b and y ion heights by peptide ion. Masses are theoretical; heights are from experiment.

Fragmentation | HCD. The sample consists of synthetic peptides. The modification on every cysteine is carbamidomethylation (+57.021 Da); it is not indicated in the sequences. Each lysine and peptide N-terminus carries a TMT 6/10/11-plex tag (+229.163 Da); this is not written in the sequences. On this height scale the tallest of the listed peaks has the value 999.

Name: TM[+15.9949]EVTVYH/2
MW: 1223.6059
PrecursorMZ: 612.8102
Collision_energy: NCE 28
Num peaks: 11
156.077 999 y(1)
319.140 460 y(2)
331.218 10 b(1)
418.208 40 y(3)
519.256 30 y(4)
607.296 60 b(3)
618.325 20 y(5)
706.364 110 b(4)
807.412 310 b(5)
906.480 619 b(6)
1069.544 589 b(7)

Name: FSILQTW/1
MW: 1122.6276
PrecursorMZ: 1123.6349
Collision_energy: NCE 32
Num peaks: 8
205.097 40 y(1)
306.145 80 y(2)
377.239 370 b(1)
464.271 839 b(2)
577.355 999 b(3)
690.439 929 b(4)
818.497 519 b(5)
919.545 140 b(6)

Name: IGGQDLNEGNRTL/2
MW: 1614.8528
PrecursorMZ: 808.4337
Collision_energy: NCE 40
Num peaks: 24
132.102 30 y(1)
233.150 110 y(2)
343.254 559 b(1)
389.251 90 y(3)
400.276 240 b(2)
457.297 170 b(3)
503.294 40 y(4)
560.315 509 y(5)
585.356 180 b(4)
689.358 80 y(6)
692.363 70 b(11)++
700.383 999 b(5)
742.886 20 b(12)++
803.401 200 y(7)
813.467 180 b(6)
916.485 519 y(8)
927.510 180 b(7)
1031.512 60 y(9)
1056.552 100 b(8)
1113.574 40 b(9)
1159.570 20 y(10)
1216.592 50 y(11)
1227.617 60 b(10)
1273.613 300 y(12)

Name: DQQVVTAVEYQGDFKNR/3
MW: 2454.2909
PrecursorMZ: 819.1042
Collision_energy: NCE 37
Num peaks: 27
175.119 235 y(1)
289.162 59 y(2)
345.197 529 b(1)
397.248 999 y(4)++
473.256 294 b(2)
483.272 59 y(6)++
601.314 823 b(3)
628.833 411 y(8)++
646.420 59 y(3)
693.354 59 y(9)++
700.383 940 b(4)
742.888 118 y(10)++
778.407 118 y(11)++
793.488 353 y(4)
799.451 529 b(5)
828.931 176 y(12)++
878.465 59 y(13)++
900.499 235 b(6)
927.999 118 y(14)++
965.537 235 y(6)
971.536 411 b(7)
1070.604 176 b(8)
1093.595 176 y(7)
1141.097 118 b(16)++
1199.647 235 b(9)
1256.658 176 y(8)
1385.701 118 y(9)

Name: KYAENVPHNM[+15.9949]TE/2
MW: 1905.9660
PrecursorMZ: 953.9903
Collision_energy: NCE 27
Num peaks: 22
510.186 110 y(4)
582.345 90 b(6)++
587.428 70 b(1)
630.871 30 b(7)++
647.245 70 y(5)
699.401 340 b(8)++
744.298 999 y(6)
750.491 30 b(2)
756.422 420 b(9)++
821.529 30 b(3)
829.940 320 b(10)++
843.367 50 y(7)
880.464 220 b(11)++
950.571 110 b(4)
957.409 40 y(8)
1064.614 160 b(5)
1086.452 20 y(9)
1157.489 10 y(10)
1163.682 939 b(6)
1260.735 20 b(7)
1320.552 20 y(11)
1397.794 50 b(8)

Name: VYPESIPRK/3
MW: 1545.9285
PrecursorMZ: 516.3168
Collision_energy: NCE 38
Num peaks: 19
315.218 210 y(3)++
329.239 490 b(1)
371.760 70 y(4)++
376.276 320 y(1)
415.276 999 y(5)++
479.798 10 y(6)++
492.302 609 b(2)
528.324 500 y(7)++
586.337 50 b(8)++
589.355 20 b(3)
609.856 559 y(8)++
629.430 60 y(3)
718.397 320 b(4)
805.429 280 b(5)
829.546 20 y(5)
918.513 50 b(6)
958.588 10 y(6)
1055.641 120 y(7)
1218.704 30 y(8)

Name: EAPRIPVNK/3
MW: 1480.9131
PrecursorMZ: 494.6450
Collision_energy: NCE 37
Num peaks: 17
342.206 979 b(4)++
343.724 320 y(4)++
359.213 290 b(1)
376.276 230 y(1)
398.748 70 b(5)++
400.266 30 y(5)++
430.250 639 b(2)
447.274 30 b(6)++
490.319 839 y(2)
496.808 60 b(7)++
526.843 120 y(7)++
553.830 120 b(8)++
562.361 539 y(8)++
589.387 290 y(3)
683.404 30 b(4)
686.440 999 y(4)
799.524 130 y(5)

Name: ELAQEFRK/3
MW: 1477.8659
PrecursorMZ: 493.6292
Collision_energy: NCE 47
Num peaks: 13
340.226 220 y(3)++
359.213 999 b(1)
376.276 759 y(1)
404.748 20 y(4)++
472.297 889 b(2)
504.295 80 y(6)++
543.334 619 b(3)
560.837 60 y(7)++
671.393 280 b(4)
679.445 30 y(3)
800.435 120 b(5)
947.504 40 b(6)
1007.584 20 y(6)

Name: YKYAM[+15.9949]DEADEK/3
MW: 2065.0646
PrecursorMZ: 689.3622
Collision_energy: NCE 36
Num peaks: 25
375.749 195 b(2)++
376.276 414 y(1)
393.234 158 b(1)
457.281 341 b(3)++
492.800 609 b(4)++
505.318 999 y(2)
566.317 97 b(5)++
620.345 378 y(3)
623.831 353 b(6)++
688.352 171 b(7)++
691.382 451 y(4)
723.871 61 b(8)++
750.491 49 b(2)
781.384 183 b(9)++
820.425 646 y(5)
837.426 49 y(10)++
845.905 61 b(10)++
913.555 73 b(3)
935.452 305 y(6)
984.592 85 b(4)
1082.487 37 y(7)
1246.654 24 b(6)
1316.588 24 y(9)
1561.761 24 b(9)
1690.803 85 b(10)

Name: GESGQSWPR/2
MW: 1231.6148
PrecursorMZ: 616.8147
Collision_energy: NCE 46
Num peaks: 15
175.119 719 y(1)
272.172 629 y(2)
287.192 200 b(1)
416.234 390 b(2)
458.251 130 y(3)
503.266 270 b(3)
545.283 110 y(4)
560.288 589 b(4)
673.342 30 y(5)
688.346 999 b(5)
730.363 150 y(6)
775.378 589 b(6)
817.395 270 y(7)
946.438 30 y(8)
961.458 40 b(7)